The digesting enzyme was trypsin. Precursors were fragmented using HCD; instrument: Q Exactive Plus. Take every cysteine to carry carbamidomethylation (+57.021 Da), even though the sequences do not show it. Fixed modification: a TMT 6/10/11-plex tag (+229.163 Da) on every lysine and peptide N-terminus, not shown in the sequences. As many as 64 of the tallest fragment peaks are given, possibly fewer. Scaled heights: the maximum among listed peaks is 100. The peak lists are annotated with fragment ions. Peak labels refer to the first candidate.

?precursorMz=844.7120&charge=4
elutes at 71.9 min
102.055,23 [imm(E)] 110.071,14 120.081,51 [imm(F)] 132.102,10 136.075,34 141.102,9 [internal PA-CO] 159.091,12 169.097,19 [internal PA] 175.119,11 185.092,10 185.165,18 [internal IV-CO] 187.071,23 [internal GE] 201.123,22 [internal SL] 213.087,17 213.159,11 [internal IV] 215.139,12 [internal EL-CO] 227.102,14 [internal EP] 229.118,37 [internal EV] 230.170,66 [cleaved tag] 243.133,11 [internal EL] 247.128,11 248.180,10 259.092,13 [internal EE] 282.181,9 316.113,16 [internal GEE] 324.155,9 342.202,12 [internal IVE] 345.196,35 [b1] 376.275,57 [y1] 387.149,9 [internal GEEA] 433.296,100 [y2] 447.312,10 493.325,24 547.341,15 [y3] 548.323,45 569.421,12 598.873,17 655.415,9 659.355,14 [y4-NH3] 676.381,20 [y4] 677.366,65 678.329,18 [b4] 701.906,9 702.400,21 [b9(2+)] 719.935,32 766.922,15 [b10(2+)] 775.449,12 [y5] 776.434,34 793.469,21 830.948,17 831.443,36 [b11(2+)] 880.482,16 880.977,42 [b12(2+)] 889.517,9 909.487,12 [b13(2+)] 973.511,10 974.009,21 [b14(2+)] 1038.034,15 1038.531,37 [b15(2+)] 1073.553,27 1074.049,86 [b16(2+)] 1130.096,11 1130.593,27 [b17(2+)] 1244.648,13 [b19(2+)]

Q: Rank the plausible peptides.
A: N[Deamidated]GFEPASLKEEVGEEAIVELVENGK, 0.90

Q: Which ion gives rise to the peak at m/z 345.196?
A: m/z 345.196 represents b1, namely the first residue (N), charge 1+.

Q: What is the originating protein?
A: Myosin-9 (Myh9, Q8VDD5), residues 39 to 63.

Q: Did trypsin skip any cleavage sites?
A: After K9; 1 in total.